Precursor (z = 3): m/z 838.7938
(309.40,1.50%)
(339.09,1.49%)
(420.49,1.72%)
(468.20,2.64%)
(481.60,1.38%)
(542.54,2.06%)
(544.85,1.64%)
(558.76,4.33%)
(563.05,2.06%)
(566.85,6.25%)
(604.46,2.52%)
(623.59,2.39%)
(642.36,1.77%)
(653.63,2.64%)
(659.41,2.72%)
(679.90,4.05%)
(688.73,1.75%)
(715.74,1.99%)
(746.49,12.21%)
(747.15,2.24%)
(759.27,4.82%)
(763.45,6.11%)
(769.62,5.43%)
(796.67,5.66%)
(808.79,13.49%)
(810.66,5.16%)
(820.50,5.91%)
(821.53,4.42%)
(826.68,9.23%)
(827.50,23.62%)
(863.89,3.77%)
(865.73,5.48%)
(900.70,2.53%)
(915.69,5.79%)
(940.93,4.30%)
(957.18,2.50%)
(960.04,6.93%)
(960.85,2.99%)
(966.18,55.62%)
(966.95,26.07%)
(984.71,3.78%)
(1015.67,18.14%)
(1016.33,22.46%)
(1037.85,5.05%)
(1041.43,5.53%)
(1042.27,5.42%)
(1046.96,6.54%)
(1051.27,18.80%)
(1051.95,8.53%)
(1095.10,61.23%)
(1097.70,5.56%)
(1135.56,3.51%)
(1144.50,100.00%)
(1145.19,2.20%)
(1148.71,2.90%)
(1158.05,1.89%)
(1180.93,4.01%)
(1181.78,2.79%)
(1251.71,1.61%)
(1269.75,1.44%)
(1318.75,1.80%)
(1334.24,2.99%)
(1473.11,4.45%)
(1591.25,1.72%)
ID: QVVSAVTTLVEAAERQPLQATFR
Chance of being right: 99%
Chemical formula: C110H184N32O35
Calculated mass: 2513.3602 Da
Mass error: -0.2 ppm
Bonds covered: 7 of 22
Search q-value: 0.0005
From protein: Epiplakin (EPPK1, P58107)
Position in protein: 1500-1522
Precursor neutral mass: 2513.360 Da
Peak identities: 468.20 = b5-NH3 | 604.46 = y5-H2O | 808.79 = y14²⁺ | 915.69 = y16²⁺ | 957.18 = y17-H2O²⁺ | 966.18 = y17²⁺ | 1015.67 = y18²⁺ | 1051.27 = y19²⁺ | 1144.50 = y21²⁺ | 1269.75 = b13

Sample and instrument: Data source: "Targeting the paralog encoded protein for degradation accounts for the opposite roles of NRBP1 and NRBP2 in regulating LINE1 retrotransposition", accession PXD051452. Organism(s): Homo sapiens. Sample conditions: strain: MCF-7; material: cells; extract: immunoprecipitate, in-gel trypsin digest. Digested with trypsin. Fragments were measured at unit resolution, so match them within 0.5 m/z.